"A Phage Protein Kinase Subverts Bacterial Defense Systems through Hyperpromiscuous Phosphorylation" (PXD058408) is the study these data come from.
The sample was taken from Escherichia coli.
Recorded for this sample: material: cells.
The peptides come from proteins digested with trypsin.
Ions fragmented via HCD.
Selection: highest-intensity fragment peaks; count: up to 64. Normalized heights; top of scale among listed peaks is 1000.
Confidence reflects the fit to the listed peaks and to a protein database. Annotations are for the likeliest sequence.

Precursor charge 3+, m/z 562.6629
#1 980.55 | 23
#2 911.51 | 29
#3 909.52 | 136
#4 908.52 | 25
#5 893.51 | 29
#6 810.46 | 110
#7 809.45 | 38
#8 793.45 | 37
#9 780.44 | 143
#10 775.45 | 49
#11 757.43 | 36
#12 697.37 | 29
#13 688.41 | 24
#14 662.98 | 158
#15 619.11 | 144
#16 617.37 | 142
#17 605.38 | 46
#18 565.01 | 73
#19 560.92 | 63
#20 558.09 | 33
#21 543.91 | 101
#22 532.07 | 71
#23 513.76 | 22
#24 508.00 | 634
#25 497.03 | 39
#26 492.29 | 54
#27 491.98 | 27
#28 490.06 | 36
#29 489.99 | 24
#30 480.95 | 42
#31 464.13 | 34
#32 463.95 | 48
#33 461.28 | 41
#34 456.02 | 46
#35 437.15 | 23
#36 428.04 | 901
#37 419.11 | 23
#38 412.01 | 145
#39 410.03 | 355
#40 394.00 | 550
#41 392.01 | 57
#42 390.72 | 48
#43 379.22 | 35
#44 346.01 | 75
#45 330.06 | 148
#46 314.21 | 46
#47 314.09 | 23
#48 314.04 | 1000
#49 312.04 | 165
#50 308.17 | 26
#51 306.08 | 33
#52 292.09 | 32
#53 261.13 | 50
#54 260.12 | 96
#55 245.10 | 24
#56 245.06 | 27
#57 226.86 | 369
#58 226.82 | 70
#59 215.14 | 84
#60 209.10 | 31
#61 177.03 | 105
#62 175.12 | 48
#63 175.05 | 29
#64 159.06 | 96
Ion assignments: y1 at 175.12 | b2 at 209.10 | b3 at 308.17 | y7^2+ at 390.72 | y4 at 461.28 | b5 at 492.29 | b6 at 605.38 | y6 at 617.37 | b7-18 at 688.41 | b8-18 at 775.45 | y7 at 780.44 | b8 at 793.45 | y8 at 893.51 | y9 at 980.55
First choice: HAVIALTSIYGVGKTR - probable
Modified residues: none | Theoretical neutral mass: 1684.9624 Da | Precursor mass error: +2.6 ppm | Bond coverage: 10 of 15 | Protein match: Small ribosomal subunit protein uS13 (rpsM, P0A7T1) | Taxon: Escherichia coli | Neutral mass: 1684.967 Da